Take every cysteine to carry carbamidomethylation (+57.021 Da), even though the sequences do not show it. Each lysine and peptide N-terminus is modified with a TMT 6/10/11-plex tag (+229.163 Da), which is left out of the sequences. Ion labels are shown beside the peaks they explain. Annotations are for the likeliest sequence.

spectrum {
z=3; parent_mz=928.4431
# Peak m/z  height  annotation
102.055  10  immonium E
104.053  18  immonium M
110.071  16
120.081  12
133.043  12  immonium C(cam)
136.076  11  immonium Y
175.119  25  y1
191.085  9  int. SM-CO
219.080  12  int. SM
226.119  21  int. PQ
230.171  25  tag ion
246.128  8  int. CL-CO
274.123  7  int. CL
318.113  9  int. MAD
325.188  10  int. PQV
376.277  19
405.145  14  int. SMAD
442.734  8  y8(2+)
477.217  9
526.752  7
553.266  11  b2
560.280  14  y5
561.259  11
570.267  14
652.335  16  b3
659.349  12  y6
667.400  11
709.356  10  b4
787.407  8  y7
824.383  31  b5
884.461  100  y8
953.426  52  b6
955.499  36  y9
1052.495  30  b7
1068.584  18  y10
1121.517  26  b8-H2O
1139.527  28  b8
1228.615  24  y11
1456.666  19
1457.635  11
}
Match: YCVGDEVSMADVCLAPQVANAER
Chance of being right: 0.99
Molecular formula: C113[13C]4H188N31[15N]O40S3 | Intensity explained: 83% | Backbone bonds with an ion: 15 of 22 | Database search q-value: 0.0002 | Protein match: Maleylacetoacetate isomerase (Gstz1, P57113) | Residues: 153-175 | Protein's organism: Rattus norvegicus | Residues whose order the peaks leave open: Y1-C2, M9-V12, A19-E22

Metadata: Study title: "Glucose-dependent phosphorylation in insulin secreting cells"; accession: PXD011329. This sample is of Rattus norvegicus origin. The study asks how glucose stimulation changes protein phosphorylation and kinase activity over time in insulin-secreting rat beta-cells. INS-1E cells were exposed to high glucose (16.7 mM) or kept at low glucose (2.5 mM) for 5, 30 and 60 min. Samples were TMT10plex-multiplexed, so each run holds several conditions, and both phospho-enriched and non-enriched fractions were analysed. The sample: strain: INS-1E; material: cell lysate; medium: Krebs-Ringer bicarbonate HEPES buffer; extract: TiO2 phosphopeptide-enriched; multiplexed conditions: high glucose 16.7 mM and low glucose 2.5 mM at 5, 30 and 60 min. The peptides result from digestion with trypsin. Acquired on LTQ Orbitrap Elite.